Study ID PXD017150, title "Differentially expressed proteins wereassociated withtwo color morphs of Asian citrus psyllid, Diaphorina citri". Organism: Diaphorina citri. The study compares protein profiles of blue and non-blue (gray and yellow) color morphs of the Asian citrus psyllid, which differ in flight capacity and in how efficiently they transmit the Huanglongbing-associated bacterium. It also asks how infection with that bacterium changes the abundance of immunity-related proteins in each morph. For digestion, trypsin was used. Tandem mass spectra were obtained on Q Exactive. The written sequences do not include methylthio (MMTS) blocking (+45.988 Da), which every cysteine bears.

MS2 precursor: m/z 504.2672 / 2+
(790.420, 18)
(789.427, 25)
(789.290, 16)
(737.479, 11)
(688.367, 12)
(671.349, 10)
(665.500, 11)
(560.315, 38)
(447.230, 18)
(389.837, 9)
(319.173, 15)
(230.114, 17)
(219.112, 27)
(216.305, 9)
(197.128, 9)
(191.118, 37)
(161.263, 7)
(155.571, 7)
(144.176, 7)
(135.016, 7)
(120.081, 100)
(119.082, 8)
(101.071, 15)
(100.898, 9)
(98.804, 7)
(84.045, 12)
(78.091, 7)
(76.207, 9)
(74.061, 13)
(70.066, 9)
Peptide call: FATQLQSGR (0.99)
PTMs: none | Cleavages seen: 5 of 8 | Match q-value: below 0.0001 | Residues whose order the peaks leave open: F1-A2, S7-R9
Peak identities: 74.06 [imm. T]; 84.05 [imm. Q-NH3]; 101.07 [imm. Q]; 120.08 [imm. F]; 191.12 [a2]; 219.11 [b2]; 230.11 [TQ internal]; 319.17 [y3]; 447.23 [y4]; 560.32 [y5]; 671.35 [b6-H2O]; 688.37 [y6]; 789.43 [y7]